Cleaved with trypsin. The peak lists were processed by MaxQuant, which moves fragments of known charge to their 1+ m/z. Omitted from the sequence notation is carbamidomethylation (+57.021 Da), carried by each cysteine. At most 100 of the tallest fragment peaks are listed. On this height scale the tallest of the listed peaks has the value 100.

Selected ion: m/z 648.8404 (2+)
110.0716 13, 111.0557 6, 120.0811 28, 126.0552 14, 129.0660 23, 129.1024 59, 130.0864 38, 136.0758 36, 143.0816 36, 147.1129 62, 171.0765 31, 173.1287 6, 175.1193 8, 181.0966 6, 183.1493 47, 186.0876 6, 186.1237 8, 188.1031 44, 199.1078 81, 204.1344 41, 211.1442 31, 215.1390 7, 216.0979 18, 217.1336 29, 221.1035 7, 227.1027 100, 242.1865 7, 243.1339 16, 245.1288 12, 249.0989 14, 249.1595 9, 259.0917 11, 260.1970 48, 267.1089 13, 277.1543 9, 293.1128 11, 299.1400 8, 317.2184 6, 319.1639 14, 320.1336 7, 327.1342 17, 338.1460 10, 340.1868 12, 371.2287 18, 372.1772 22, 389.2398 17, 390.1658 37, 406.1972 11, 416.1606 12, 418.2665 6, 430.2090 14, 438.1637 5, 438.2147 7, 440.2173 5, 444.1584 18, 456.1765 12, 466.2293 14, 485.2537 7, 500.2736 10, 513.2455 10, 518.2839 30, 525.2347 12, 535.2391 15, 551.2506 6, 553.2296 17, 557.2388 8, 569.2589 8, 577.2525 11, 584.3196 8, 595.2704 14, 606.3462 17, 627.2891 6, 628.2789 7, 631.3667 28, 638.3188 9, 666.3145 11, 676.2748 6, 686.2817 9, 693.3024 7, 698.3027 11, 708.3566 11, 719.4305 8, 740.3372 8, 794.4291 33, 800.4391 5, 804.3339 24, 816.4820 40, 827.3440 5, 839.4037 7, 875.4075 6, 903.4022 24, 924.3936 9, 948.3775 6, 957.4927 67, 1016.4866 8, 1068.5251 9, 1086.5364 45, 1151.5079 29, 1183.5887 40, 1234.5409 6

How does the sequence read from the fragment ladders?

For precursor m/z 648.8404 and charge 2+: neutral mass 1295.666 Da.

Series: y; read from: C-terminus; start: water plus a proton (19.018):
y1 147.1129: +128.0951 = K
y2 260.1970: +113.0841 = L/I
y3 389.2398: +129.0428 = E
y4 518.2839: +129.0441 = E
y5 631.3667: +113.0828 = L/I
y6 794.4291: +163.0624 = Y
y7 957.4927: +163.0636 = Y
y8 1086.5364: +129.0437 = E
y9 1183.5887: +97.0523 = P
MH+ minus the last y ion: 113.08 = L/I

b series (read from the N-terminus; start 1.007, a proton):
b2 211.1442: +210.1369 = tentatively L/I + P, order unknown
b3 340.1868: +129.0426 = E
b5 666.3145: +326.1277 = maybe Y + Y

Sequence matched: LPEYYIEELK (theoretical mass 1295.665 Da). The ladders do not distinguish L from I.

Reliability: confident, 99%
Assignments: y(1) = 147.1129, y(2) = 260.1970, y(3) = 389.2398, y(4) = 518.2839, y(5) = 631.3667, y(6) = 794.4291, y(7) = 957.4927, y(8) = 1086.5364, y(9) = 1183.5887, b(2) = 211.1442, b(3) = 340.1868, b(5) = 666.3145, y(1)-H2O = 129.1024, y(1)-NH3 = 130.0864, y(2)-H2O = 242.1865, y(3)-H2O = 371.2287, y(4)-H2O = 500.2736, y(8)-H2O = 1068.5251, a(2) = 183.1493, a(5) = 638.3188, int. IEE = 372.1772, int. PEY = 390.1658, int. YIE = 406.1972, int. EYY-H2O = 438.1637, int. YYI = 440.2173, int. EYY = 456.1765, int. YIEE = 535.2391, int. PEYY = 553.2296, int. EYYI = 569.2589, Imm-Y = 136.0758